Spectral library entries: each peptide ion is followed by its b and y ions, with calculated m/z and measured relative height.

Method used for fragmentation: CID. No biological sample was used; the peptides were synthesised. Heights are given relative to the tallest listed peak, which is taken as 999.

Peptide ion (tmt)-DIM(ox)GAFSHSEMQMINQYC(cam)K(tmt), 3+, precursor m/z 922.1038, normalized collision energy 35
345.197 49 b1
376.276 229 y1
458.281 33 b2
471.239 33 y5^2
527.781 33 y6^2
536.306 262 y2
552.771 82 b8^2
596.287 164 b9^2
605.317 65 b3
657.331 33 y8^2
660.808 279 b10^2
662.338 49 b4
699.370 410 y3
722.851 115 y9^2
726.328 246 b11^2
733.375 82 b5
787.372 49 y10^2
790.358 934 b12^2
827.428 279 y4
830.888 33 y11^2
855.878 999 b13^2
880.444 410 b6
899.418 246 y12^2
912.420 65 b14^2
941.471 688 y5
942.934 328 y13^2
967.476 82 b7
969.441 344 b15^2
1016.468 49 y14^2
1033.471 360 b16^2
1051.987 33 y15^2
1054.555 344 y6
1080.497 33 y16^2
1104.535 98 b8
1115.002 131 b17^2
1185.596 246 y7
1191.567 16 b9
1195.018 82 b18^2
1210.557 33 y18^2
1313.654 115 y8
1320.609 33 b10
1444.695 65 y9
1451.650 33 b11
1573.737 16 y10
1579.708 16 b12
1660.769 33 y11

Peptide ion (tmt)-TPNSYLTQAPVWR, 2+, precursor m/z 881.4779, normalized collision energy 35
331.218 260 b1
361.198 20 y2
542.314 40 b3
557.319 230 y4
628.357 180 y5
629.346 90 b4
716.373 70 y12^2
756.415 70 y6
792.409 170 b5
857.463 240 y7
905.493 140 b6
970.547 170 y8
1006.541 60 b7
1133.610 130 y9
1134.599 170 b8
1205.636 270 b9
1220.642 140 y10
1334.685 30 y11
1401.758 70 b11
1431.738 999 y12
1587.837 60 b12

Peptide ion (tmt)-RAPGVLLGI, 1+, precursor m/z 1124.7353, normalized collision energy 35
386.271 829 b1
415.292 80 y4
457.308 589 b2
554.361 30 b3
571.381 10 y6
611.383 140 b4
668.434 689 y7
710.451 230 b5
739.471 500 y8
823.535 420 b6
936.619 549 b7
993.641 999 b8

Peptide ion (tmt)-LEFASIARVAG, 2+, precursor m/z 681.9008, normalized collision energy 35
343.254 190 b1
402.246 90 y4
472.297 380 b2
473.283 110 y5
510.777 90 y10^2
559.332 549 b8^2
586.367 190 y6
608.866 340 b9^2
619.365 250 b3
644.385 999 b10^2
690.402 90 b4
744.436 170 y8
777.434 280 b5
890.518 170 b6
891.505 480 y9
961.556 120 b7
1020.547 380 y10
1117.657 20 b8

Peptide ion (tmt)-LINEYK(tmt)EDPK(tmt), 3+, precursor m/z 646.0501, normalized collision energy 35
343.254 30 b1
376.276 20 y1
456.338 20 b2
473.328 529 y2
570.381 10 b3
588.355 10 y3
610.376 40 b6^2
619.363 50 y6^2
674.897 50 b7^2
683.885 20 y7^2
699.424 30 b4
732.411 999 b8^2
740.906 30 y8^2
797.448 40 y9^2
1463.815 20 b8

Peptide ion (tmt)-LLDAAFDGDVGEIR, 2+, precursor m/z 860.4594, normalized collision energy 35
288.203 170 y2
343.254 150 b1
417.246 10 y3
456.338 150 b2
474.267 40 y4
539.762 10 y10^2
571.365 909 b3
573.336 999 y5
575.280 20 y11^2
642.402 160 b4
688.362 20 y6
713.440 240 b5
745.384 739 y7
975.535 719 b7
1007.479 110 y9
1032.556 20 b8
1078.516 110 y10
1147.583 729 b9
1149.553 699 y11
1246.652 80 b10
1264.580 130 y12
1303.673 20 b11
1377.664 140 y13
1432.716 170 b12
1545.800 40 b13

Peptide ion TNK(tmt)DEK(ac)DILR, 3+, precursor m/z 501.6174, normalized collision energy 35
175.119 140 y1
201.147 10 y3^2
216.098 180 b2
258.661 10 y4^2
287.182 280 b3^2
288.203 210 y2
343.713 180 y5^2
344.695 250 b4^2
401.287 340 y3
408.235 150 y6^2
409.216 609 b5^2
465.748 110 y7^2
494.269 230 b6^2
516.314 699 y4
551.783 100 b7^2
573.356 210 b3
608.325 140 b8^2
644.377 999 y8^2
664.867 230 b9^2
686.420 919 y5
688.383 320 b4
701.399 120 y9^2
815.462 160 y6
817.425 120 b5
930.489 150 y7

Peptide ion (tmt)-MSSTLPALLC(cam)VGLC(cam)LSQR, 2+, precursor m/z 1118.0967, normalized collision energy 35
361.211 68 b1
390.210 11 y3
448.243 79 b2
503.294 11 y4
535.275 125 b3
636.322 397 b4
659.852 11 y11^2
663.324 57 y5
743.897 45 y13^2
749.406 545 b5
776.408 34 y6
833.430 193 y7
846.459 34 b6
894.479 45 y16^2
917.496 148 b7
932.498 114 y8
937.995 11 y17^2
1030.580 193 b8
1092.529 216 y9
1143.665 91 b9
1205.613 182 y10
1303.695 57 b10
1318.697 91 y11
1389.734 57 y12
1402.764 57 b11
1459.785 23 b12
1486.787 999 y13
1572.869 34 b13
1599.871 91 y14
1700.919 45 y15
1732.900 11 b14
1787.951 45 y16
1874.983 68 y17

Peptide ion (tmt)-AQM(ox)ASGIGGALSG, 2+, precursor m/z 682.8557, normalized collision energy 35
276.155 133 y3
301.207 133 b1
404.214 133 y5
429.266 133 b2
461.235 533 y6
574.320 133 y7
576.301 133 b3
631.341 599 y8
647.338 999 b4
718.373 200 y9
734.370 266 b5
789.410 67 y10
791.392 133 b6
904.476 999 b7
936.445 333 y11
961.497 133 b8
1018.519 133 b9
1089.556 400 b10

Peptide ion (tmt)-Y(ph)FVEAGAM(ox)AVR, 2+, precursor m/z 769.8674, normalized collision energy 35
274.187 40 y2
345.224 90 y3
346.181 20 y7^2
410.703 10 y8^2
460.237 20 y9^2
473.200 190 b1
492.260 60 y4
563.297 70 y5
620.268 290 b2
691.356 809 y7
719.337 290 b3
820.398 290 y8
848.379 999 b4
919.416 400 b5
976.438 160 b6
1047.475 260 b7
1066.535 150 y10
1194.510 90 b8
1265.547 120 b9
1364.616 220 b10

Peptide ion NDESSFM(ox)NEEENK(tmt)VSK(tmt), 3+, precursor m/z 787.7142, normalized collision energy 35
230.077 75 b2
359.120 113 b3
376.276 189 y1
446.152 57 b4
460.321 113 y4^2
463.308 622 y2
517.342 226 y5^2
533.184 38 b5
562.376 415 y3
581.863 245 y6^2
646.385 377 y7^2
680.252 113 b6
710.906 283 y8^2
767.927 999 y9^2
827.288 57 b7
841.445 302 y10^2
900.383 264 b13^2
914.979 189 y11^2
919.634 75 y4
941.331 151 b8
949.917 358 b14^2
958.495 565 y12^2
993.433 132 b15^2
1002.011 698 y13^2
1033.677 19 y5
1066.533 189 y14^2
1070.373 38 b9
1199.416 57 b10
1328.458 57 b11
1420.805 75 y8

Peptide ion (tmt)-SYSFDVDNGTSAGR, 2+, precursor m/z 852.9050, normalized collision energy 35
317.202 70 b1
390.210 20 y4
480.266 80 b2
491.257 10 y5
548.279 50 y6
567.298 100 b3
662.322 999 y7
714.366 80 b4
777.349 90 y8
829.393 789 b5
876.417 609 y9
928.461 140 b6
991.444 90 y10
1043.488 799 b7
1138.512 80 y11
1157.531 60 b8
1214.553 30 b9
1225.544 120 y12
1315.600 20 b10
1388.608 80 y13
1402.632 20 b11
1473.670 10 b12
1530.691 50 b13